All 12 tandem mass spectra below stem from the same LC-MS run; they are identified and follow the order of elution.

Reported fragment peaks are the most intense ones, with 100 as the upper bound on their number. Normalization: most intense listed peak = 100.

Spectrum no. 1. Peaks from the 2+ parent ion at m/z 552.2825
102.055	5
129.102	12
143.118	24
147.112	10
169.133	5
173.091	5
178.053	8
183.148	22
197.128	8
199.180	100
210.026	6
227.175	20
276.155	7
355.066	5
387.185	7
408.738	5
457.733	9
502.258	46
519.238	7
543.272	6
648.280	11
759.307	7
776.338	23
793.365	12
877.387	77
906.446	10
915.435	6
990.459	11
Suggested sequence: IITQENEEK
Estimated confidence: 0.99
Other possibilities: none
Precursor error: -0.2 ppm; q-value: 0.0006; Taxon: Dictyostelium discoideum; Measured neutral mass: 1102.550 Da
Peak assignments:
y1 147.112
y2 276.155
y4 519.238
y5 648.280
y6 776.338
y7 877.387
y8 990.459
b2 227.175
y1-H2O 129.102
y3-H2O 387.185
y6-NH3 759.307
a2 199.180
p-H2O++ 543.272
imm(E) 102.055

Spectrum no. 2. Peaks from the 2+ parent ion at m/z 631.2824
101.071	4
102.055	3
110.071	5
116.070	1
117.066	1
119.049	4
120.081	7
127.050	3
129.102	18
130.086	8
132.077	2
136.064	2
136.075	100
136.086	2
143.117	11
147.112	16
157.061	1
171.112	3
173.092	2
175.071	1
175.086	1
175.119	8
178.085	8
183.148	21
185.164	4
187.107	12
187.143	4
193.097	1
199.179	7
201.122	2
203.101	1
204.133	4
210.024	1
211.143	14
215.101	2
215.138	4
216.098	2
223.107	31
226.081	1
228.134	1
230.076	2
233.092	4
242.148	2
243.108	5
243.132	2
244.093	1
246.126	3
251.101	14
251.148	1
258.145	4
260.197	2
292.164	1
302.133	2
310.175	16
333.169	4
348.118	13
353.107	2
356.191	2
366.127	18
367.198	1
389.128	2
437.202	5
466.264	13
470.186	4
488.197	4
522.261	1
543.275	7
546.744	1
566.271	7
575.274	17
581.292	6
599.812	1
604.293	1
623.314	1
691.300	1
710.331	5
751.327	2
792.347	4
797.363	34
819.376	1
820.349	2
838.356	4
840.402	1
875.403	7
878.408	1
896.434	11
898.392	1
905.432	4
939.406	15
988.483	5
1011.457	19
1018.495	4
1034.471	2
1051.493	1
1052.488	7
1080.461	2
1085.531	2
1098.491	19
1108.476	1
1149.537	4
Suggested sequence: YSDVSEDGVYK
Estimated confidence: 0.99
Other possibilities: none
Precursor error: -0.6 ppm; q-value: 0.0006; Measured neutral mass: 1260.550 Da
Peak assignments:
y1 147.112
y2 310.175
y4 466.264
y5 581.292
y6 710.331
y7 797.363
y8 896.434
y9 1011.457
y10 1098.491
b2 251.101
b3 366.127
y1-H2O 129.102
y1-NH3 130.086
y2-H2O 292.164
b2-H2O 233.092
b3-H2O 348.118
a2 223.107
int(VS) 187.107
int(DV) 215.101
int(SDV) 302.133
int(SEDG) 389.128
imm(E) 102.055
imm(Y) 136.075

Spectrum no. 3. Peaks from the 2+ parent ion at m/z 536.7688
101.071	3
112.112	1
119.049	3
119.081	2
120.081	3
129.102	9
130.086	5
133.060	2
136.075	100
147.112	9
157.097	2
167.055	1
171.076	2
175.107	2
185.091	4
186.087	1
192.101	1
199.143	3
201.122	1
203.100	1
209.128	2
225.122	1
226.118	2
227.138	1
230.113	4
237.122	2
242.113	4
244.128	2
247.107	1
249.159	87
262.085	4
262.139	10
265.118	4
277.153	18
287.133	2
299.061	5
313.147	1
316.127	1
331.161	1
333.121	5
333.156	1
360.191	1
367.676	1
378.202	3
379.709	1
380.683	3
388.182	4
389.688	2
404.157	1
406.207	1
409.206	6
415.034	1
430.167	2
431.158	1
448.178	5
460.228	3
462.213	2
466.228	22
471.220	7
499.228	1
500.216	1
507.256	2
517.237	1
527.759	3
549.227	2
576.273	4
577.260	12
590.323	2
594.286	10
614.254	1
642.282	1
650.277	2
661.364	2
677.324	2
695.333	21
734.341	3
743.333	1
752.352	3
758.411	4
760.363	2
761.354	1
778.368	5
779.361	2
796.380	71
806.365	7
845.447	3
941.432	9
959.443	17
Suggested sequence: LYTTQGFDK
Estimated confidence: 0.99
Other possibilities: none
Precursor error: -0.6 ppm; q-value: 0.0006; Taxon: Dictyostelium discoideum; Measured neutral mass: 1071.523 Da
Peak assignments:
y1 147.112
y2 262.139
y3 409.206
y4 466.228
y5 594.286
y6 695.333
y7 796.380
y8 959.443
b2 277.153
b3 378.202
y1-H2O 129.102
y1-NH3 130.086
y2-H2O 244.128
y5-H2O 576.273
y5-NH3 577.260
y6-H2O 677.324
y7-H2O 778.368
y7-NH3 779.361
y7-H2O++ 389.688
y8-H2O 941.432
y8-H2O++ 471.220
b3-H2O 360.191
a2 249.159
p-H2O++ 527.759
int(QG) 186.087
int(TQ) 230.113
int(YT-CO) 237.122
int(YT-H2O) 247.107
int(YT) 265.118
int(TQG) 287.133
int(TTQ-H2O) 313.147
int(TTQ) 331.161
int(QGF) 333.156
int(TTQG) 388.182
int(QGFD) 448.178
imm(Q) 101.071
imm(F) 120.081
imm(Y) 136.075

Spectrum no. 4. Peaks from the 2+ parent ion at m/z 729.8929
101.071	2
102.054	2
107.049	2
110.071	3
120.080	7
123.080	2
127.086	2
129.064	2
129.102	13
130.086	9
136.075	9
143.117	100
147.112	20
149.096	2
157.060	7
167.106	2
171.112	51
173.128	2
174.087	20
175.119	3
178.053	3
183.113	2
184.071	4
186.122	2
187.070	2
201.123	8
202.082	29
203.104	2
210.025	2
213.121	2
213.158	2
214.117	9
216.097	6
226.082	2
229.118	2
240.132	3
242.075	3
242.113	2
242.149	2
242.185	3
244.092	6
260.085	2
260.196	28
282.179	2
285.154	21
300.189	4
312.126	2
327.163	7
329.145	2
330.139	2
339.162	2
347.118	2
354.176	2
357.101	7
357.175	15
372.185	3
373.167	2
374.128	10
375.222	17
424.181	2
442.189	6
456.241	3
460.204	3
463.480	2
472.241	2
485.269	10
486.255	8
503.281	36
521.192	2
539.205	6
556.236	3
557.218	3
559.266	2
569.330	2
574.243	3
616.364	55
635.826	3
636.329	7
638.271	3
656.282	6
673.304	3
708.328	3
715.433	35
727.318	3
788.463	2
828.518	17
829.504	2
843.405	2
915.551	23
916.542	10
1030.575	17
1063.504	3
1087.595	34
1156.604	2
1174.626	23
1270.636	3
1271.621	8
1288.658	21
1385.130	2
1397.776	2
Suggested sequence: AVNSGDSLVIQDLK
Estimated confidence: 0.99
Other possibilities: none
Precursor error: -0.9 ppm; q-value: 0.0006; Taxon: Dictyostelium discoideum; Measured neutral mass: 1457.771 Da
Peak assignments:
y1 147.112
y2 260.196
y3 375.222
y4 503.281
y5 616.364
y6 715.433
y7 828.518
y8 915.551
y9 1030.575
y10 1087.595
y11 1174.626
y12 1288.658
b2 171.112
b3 285.154
b4 372.185
y1-H2O 129.102
y1-NH3 130.086
y2-H2O 242.185
y4-H2O 485.269
y4-NH3 486.255
y12-H2O++ 635.826
y12-NH3++ 636.329
b4-H2O 354.176
b8-NH3 727.318
a2 143.117
int(SL-CO) 173.128
int(NS-CO) 174.087
int(SL-H2O) 183.113
int(NS-H2O) 184.071
int(VN-CO) 186.122
int(SL) 201.123
int(NS) 202.082
int(LV) 213.158
int(VN) 214.117
int(QD-CO) 216.097
int(DL) 229.118
int(SGD-H2O) 242.075
int(IQ) 242.149
int(QD) 244.092
int(SGD) 260.085
int(SLV-H2O) 282.179
int(SLV) 300.189
int(SGDS) 347.118
int(IQD) 357.175
int(GDSL) 373.167
int(NSGD) 374.128
int(VIQD) 456.241
imm(Q) 101.071

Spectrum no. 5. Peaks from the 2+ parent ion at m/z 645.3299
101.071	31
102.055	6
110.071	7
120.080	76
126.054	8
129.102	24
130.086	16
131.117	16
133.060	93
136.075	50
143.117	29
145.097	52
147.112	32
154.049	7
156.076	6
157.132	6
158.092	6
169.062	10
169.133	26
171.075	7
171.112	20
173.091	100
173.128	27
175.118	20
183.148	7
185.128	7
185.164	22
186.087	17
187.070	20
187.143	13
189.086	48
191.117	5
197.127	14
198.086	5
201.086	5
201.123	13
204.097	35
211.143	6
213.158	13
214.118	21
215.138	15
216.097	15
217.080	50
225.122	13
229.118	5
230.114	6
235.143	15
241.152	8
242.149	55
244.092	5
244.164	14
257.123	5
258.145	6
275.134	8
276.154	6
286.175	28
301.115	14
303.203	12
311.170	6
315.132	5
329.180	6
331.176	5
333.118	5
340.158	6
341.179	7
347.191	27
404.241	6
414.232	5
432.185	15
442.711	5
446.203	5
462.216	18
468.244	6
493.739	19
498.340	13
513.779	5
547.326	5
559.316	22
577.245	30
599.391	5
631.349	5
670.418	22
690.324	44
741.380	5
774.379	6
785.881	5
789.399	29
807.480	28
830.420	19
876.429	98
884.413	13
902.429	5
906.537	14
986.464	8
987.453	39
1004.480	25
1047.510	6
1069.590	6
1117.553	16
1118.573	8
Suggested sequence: TALQSVIDDAEK
Estimated confidence: 0.99
Other possibilities: none
Precursor error: -4.5 ppm; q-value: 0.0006; Taxon: Dictyostelium discoideum; Measured neutral mass: 1288.645 Da
Peak assignments:
y1 147.112
y2 276.154
y3 347.191
y4 462.216
y5 577.245
y6 690.324
y7 789.399
y8 876.429
y9 1004.480
b2 173.091
b3 286.175
b4 414.232
y1-H2O 129.102
y1-NH3 130.086
y2-H2O 258.145
y3-H2O 329.180
y9-H2O 986.464
y9-NH3 987.453
y9-H2O++ 493.739
a2 145.097
imm(Q) 101.071
imm(E) 102.055

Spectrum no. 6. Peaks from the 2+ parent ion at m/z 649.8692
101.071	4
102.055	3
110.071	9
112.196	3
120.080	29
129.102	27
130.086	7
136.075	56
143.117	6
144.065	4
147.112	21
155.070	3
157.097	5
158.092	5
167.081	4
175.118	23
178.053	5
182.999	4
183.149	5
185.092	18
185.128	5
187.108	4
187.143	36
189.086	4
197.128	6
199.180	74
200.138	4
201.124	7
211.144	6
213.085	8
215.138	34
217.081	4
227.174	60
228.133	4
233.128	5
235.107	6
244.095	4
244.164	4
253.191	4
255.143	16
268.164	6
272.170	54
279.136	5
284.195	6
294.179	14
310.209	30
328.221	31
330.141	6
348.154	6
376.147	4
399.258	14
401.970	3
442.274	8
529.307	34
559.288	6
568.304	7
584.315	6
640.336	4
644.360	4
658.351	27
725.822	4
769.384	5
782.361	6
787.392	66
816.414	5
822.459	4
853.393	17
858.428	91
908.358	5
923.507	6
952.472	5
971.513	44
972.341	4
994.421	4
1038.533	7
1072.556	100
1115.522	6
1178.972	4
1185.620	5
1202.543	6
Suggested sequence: ILTLAEESGIPR
Estimated confidence: 0.99
Other possibilities: none
Precursor error: -0.2 ppm; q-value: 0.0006; Taxon: Dictyostelium discoideum; Measured neutral mass: 1297.724 Da
Peak assignments:
y1 175.118
y2 272.170
y4 442.274
y5 529.307
y6 658.351
y7 787.392
y8 858.428
y9 971.513
y10 1072.556
b2 227.174
b3 328.221
y1-NH3 158.092
y2-NH3 255.143
y6-H2O 640.336
y7-H2O 769.384
y11-H2O++ 584.315
b3-H2O 310.209
a2 199.180
int(IP-CO) 183.149
int(LA) 185.128
int(LT-CO) 187.143
int(ES-CO) 189.086
int(LT-H2O) 197.128
int(IP) 211.144
int(LT) 215.138
int(ES) 217.081
int(GIP) 268.164
int(LTLA) 399.258
imm(E) 102.055

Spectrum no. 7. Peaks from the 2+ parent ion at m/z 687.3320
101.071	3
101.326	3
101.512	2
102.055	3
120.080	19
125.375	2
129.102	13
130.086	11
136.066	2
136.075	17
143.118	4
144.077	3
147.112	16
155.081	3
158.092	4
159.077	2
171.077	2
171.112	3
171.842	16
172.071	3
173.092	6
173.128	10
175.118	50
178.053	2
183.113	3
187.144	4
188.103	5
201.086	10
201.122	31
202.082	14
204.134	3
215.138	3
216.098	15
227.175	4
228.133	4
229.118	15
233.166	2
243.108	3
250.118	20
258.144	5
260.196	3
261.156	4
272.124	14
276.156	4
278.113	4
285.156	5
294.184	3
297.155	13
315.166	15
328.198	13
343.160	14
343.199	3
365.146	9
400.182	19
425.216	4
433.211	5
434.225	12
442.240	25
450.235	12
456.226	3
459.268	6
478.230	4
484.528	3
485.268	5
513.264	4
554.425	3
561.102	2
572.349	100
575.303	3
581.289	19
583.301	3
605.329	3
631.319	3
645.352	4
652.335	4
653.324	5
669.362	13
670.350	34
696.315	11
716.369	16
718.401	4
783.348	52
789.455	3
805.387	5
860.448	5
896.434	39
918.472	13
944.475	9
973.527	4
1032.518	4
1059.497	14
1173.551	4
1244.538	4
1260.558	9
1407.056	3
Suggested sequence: LSNYLSDFSAEK
Estimated confidence: 0.99
Other possibilities: none
Precursor error: -1.2 ppm; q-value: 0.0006; Taxon: Dictyostelium discoideum; Measured neutral mass: 1372.649 Da
Peak assignments:
y1 147.112
y2 276.156
y4 434.225
y5 581.289
y6 696.315
y7 783.348
y8 896.434
y9 1059.497
y10 1173.551
y11 1260.558
b2 201.122
b3 315.166
b4 478.230
y1-H2O 129.102
y1-NH3 130.086
y2-H2O 258.144
b2-H2O 183.113
b3-H2O 297.155
a2 173.128
a4 450.235
int(SNY) 365.146
imm(E) 102.055
imm(F) 120.080
imm(Y) 136.075

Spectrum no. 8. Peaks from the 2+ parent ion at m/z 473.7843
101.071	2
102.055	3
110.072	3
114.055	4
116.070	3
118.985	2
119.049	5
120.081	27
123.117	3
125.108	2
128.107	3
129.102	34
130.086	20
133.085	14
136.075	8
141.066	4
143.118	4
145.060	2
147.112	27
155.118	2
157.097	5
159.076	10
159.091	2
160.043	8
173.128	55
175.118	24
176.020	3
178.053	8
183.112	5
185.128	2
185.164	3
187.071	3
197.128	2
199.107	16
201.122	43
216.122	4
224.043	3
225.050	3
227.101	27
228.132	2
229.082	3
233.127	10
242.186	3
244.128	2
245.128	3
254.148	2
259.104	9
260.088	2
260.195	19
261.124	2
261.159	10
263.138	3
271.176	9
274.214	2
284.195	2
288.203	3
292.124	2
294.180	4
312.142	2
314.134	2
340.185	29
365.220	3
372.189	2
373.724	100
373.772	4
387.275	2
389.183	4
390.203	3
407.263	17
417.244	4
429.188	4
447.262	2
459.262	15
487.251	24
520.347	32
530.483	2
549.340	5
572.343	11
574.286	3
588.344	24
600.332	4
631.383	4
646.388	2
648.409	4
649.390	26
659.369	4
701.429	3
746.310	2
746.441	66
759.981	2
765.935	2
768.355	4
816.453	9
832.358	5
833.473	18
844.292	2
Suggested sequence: ISPELFLK
Estimated confidence: 0.99
Other possibilities: none
Precursor error: +0.6 ppm; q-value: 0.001; Taxon: Dictyostelium discoideum; Measured neutral mass: 945.554 Da
Peak assignments:
y1 147.112
y2 260.195
y3 407.263
y4 520.347
y5 649.390
y6 746.441
y6++ 373.724
y7 833.473
y7++ 417.244
b2 201.122
y1-H2O 129.102
y1-NH3 130.086
y2-H2O 242.186
y5-H2O 631.383
y7-NH3 816.453
b2-H2O 183.112
a2 173.128
int(PE-CO) 199.107
int(PE) 227.101
int(LF) 261.159
int(SPE) 314.134
int(PEL) 340.185
int(ELF-H2O) 372.189
int(ELF) 390.203
int(PELF) 487.251
int(PELFL) 600.332
imm(E) 102.055
imm(F) 120.081

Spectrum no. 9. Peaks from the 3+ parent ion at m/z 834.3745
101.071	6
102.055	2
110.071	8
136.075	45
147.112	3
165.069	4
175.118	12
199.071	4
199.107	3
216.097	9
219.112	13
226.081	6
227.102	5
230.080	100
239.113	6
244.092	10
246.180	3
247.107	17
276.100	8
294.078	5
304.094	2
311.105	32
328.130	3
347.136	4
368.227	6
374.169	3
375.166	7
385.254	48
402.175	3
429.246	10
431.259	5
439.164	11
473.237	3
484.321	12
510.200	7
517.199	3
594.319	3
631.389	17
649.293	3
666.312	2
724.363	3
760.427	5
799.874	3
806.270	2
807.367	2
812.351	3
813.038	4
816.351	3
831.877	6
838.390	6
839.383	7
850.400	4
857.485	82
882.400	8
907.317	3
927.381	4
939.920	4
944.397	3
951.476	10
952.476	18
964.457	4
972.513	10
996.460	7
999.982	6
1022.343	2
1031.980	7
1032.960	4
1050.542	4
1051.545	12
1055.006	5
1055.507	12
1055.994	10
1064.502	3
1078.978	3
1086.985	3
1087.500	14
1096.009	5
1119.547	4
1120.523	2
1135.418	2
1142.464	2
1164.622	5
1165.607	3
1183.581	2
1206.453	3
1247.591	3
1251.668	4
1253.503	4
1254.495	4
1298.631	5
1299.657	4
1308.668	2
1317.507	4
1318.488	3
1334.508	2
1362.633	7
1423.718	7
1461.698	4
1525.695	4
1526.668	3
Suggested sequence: YM(ox)QALDTHYDQM(ox)DPEFVPLR
Estimated confidence: 0.99
Other possibilities: none
Precursor error: -0.9 ppm; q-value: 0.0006; Taxon: Dictyostelium discoideum; Measured neutral mass: 2500.102 Da
Peak assignments:
y1 175.118
y3 385.254
y4 484.321
y5 631.389
y6 760.427
y7 857.485
y7++ 429.246
y8 972.513
y9 1119.547
y10 1247.591
y11 1362.633
y12 1525.695
y13++ 831.877
y14++ 882.400
y15++ 939.920
y16++ 996.460
y17++ 1031.980
y18++ 1096.009
b2 311.105
b3 439.164
b4 510.200
b10 1254.495
y3-NH3 368.227
y11-CH4SO 1298.631
y12-CH4SO 1461.698
y14-CH4SO++ 850.400
y16-CH4SO++ 964.457
y17-CH4SO++ 999.982
y18-NH3++ 1087.500
b2-CH4SO 247.107
b3-CH4SO 375.166
p-CH4SO+++ 813.038
int(PE-CO) 199.107
int(DQ-CO) 216.097
int(PE) 227.102
int(TH) 239.113
int(DQ) 244.092
int(M(ox)Q) 276.100
int(M(ox)QA) 347.136
int(PEF) 374.169
int(THY) 402.175
int(PEFV) 473.237
int(DTHY) 517.199
imm(Q) 101.071
imm(E) 102.055
imm(H) 110.071
imm(Y) 136.075

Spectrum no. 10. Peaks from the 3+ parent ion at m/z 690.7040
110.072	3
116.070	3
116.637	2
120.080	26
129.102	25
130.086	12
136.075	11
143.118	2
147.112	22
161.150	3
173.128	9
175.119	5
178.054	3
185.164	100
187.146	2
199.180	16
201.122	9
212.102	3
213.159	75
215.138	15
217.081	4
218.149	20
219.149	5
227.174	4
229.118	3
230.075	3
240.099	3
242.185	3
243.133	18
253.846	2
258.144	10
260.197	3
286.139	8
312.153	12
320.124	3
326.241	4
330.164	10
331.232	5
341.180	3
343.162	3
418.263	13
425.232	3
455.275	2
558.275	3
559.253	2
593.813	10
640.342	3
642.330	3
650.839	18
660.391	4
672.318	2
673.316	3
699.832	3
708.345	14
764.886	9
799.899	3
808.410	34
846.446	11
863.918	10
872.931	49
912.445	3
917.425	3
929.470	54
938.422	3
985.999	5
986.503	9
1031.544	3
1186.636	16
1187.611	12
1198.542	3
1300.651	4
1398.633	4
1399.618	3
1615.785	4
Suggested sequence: VLIESIDNPDKGELESIAK
Estimated confidence: 0.99
Other possibilities: none
Precursor error: +0.5 ppm; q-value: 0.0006; Taxon: Dictyostelium discoideum; Measured neutral mass: 2069.090 Da
Peak assignments:
y1 147.112
y2 218.149
y3 331.232
y4 418.263
y6 660.391
y8 846.446
y11 1186.636
y11++ 593.813
y12 1300.651
y12++ 650.839
y13++ 708.345
y14++ 764.886
y15 1615.785
y15++ 808.410
y16++ 872.931
y17++ 929.470
y18++ 985.999
b2 213.159
b3 326.241
b4 455.275
y1-H2O 129.102
y1-NH3 130.086
y2-NH3 201.122
y12-NH3++ 642.330
y13-NH3++ 699.832
y15-NH3++ 799.899
y16-H2O++ 863.918
a2 185.164
int(LI-CO) 199.180
int(NP) 212.102
int(IE-CO) 215.138
int(ES) 217.081
int(LI) 227.174
int(ID) 229.118
int(DN) 230.075
int(IE) 243.133
int(IES-H2O) 312.153
int(IES) 330.164
int(PDK) 341.180
y18++ iso1 986.503

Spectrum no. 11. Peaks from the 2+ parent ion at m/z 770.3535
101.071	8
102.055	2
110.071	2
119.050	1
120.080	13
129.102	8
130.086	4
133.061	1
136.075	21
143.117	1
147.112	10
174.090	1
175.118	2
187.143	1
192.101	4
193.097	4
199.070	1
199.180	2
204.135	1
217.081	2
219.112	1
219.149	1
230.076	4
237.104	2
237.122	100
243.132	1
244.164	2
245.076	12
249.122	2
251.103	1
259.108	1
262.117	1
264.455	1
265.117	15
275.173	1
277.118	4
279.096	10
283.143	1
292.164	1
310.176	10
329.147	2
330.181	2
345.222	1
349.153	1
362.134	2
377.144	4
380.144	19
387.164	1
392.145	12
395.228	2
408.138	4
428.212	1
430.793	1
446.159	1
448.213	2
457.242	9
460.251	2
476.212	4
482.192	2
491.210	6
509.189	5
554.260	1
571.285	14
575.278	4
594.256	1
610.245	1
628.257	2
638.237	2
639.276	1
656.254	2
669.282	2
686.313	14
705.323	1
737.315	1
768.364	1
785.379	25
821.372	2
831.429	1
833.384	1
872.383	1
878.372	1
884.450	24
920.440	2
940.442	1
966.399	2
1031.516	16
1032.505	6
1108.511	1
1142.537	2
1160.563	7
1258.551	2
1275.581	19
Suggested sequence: TYDEFVVDNFYK
Estimated confidence: 0.99
Other possibilities: none
Precursor error: -0.3 ppm; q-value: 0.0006; Taxon: Dictyostelium discoideum; Measured neutral mass: 1538.692 Da
Peak assignments:
y1 147.112
y2 310.176
y3 457.242
y4 571.285
y5 686.313
y6 785.379
y7 884.450
y8 1031.516
y9 1160.563
y10 1275.581
b2 265.117
b3 380.144
b4 509.189
b5 656.254
y1-H2O 129.102
y1-NH3 130.086
y2-H2O 292.164
y4-NH3 554.260
y5-NH3 669.282
y6-NH3 768.364
y9-H2O 1142.537
y10-NH3 1258.551
b3-H2O 362.134
b5-H2O 638.237
b6-H2O 737.315
a2 237.122
a5 628.257
int(DE-CO) 217.081
int(DN) 230.076
int(DE) 245.076
int(EF-CO) 249.122
int(YD-CO) 251.103
int(EF-H2O) 259.108
int(NF) 262.117
int(EF) 277.118
int(YD) 279.096
int(VDN) 329.147
int(DNF) 377.144
int(DEF) 392.145
int(YDE) 408.138
int(VVDN) 428.212
int(VDNF) 476.212
int(DEFV) 491.210
imm(E) 102.055
imm(F) 120.080
imm(Y) 136.075

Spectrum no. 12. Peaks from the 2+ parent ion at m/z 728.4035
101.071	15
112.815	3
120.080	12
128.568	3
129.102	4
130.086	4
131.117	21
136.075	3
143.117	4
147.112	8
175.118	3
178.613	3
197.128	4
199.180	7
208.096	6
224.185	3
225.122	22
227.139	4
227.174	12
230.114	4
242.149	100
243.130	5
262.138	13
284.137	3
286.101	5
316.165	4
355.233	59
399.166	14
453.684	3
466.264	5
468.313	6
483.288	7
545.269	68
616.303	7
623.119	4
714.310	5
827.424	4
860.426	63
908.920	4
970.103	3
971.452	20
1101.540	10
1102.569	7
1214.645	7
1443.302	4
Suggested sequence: LQLLQPFAPWDK
Estimated confidence: 0.99
Other possibilities: none
Precursor error: +0.2 ppm; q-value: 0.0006; Taxon: Dictyostelium discoideum; Measured neutral mass: 1454.792 Da
Peak assignments:
y1 147.112
y2 262.138
y4 545.269
y5 616.303
y7 860.426
y10 1214.645
b2 242.149
b3 355.233
b4 468.313
y1-H2O 129.102
y1-NH3 130.086
y8-NH3 971.452
b2-NH3 225.122
int(LL-CO) 199.180
int(LL) 227.174
int(PW) 284.137
int(PFA) 316.165
int(PWD) 399.166
int(QLLQ) 483.288
imm(Q) 101.071
imm(F) 120.080

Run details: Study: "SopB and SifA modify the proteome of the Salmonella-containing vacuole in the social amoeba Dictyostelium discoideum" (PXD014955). The study's record names Dictyostelium discoideum and Salmonella enterica subsp. enterica serovar Typhimurium str. 14028S. Sample details: fraction: gel slice 4. Digestion protease: trypsin. Mass spectrometer Q Exactive, fragmentation HCD.